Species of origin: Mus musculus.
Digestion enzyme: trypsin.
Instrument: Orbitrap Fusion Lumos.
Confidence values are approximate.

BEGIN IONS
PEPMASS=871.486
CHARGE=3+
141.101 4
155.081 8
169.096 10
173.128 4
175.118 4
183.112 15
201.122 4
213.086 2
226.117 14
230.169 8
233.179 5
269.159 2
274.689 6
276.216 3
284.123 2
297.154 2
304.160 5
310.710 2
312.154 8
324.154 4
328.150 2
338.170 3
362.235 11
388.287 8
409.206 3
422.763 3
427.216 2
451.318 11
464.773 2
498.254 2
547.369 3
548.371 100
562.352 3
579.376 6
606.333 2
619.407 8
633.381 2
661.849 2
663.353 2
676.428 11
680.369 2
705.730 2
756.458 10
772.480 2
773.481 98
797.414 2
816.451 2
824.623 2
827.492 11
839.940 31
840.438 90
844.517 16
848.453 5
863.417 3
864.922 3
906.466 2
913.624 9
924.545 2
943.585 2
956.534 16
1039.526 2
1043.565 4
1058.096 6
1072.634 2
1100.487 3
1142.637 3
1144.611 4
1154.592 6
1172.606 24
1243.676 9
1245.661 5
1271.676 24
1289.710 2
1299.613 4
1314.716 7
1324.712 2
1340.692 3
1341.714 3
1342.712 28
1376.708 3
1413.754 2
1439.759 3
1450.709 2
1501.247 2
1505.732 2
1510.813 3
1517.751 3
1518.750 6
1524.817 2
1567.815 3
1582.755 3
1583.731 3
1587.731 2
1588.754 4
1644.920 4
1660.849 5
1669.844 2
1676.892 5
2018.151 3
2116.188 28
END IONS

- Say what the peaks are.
  - 141.101: internal PA-CO
- 155.081: internal PG
- 169.096: internal PA
- 173.128: a2
- 183.112: b2-H2O
- 201.122: b2
- 226.117: internal APG
- 274.689: y2++
- 297.154: internal APGA
- 312.154: b3-H2O
- 324.154: internal PPE
- 328.150: internal TEP
- 409.206: b4-H2O
- 422.763: y6++
- 427.216: b4
- 451.318: y1
- 498.254: b5
- 548.371: y2
- 562.352: internal EK(+304.21)
- 619.407: y3
- 676.428: y4
- 680.369: y11++
- 756.458: y5-NH3
- 773.481: y5
- 827.492: y6-NH3
- 844.517: y6
- 924.545: internal PAPPEK(+304.21)
- 943.585: y7
- 956.534: internal PPEK(+304.21)AE
- 1058.096: y15++
- 1072.634: y8
- 1142.637: y9-NH3
- 1271.676: y10-NH3
- 1342.712: y11-NH3
- 1669.844: b13

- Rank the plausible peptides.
  VTEPAPPEK(+304.21)AESEVAPGAPK(+304.21), probability 99%

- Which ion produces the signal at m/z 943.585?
  m/z 943.585 is assigned as y7, that is, the last 7 residues (VAPGAPK), charge 1+.

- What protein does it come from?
  Myosin-binding protein C, cardiac-type (Mybpc3, Q3UIK0), residues 102 to 121.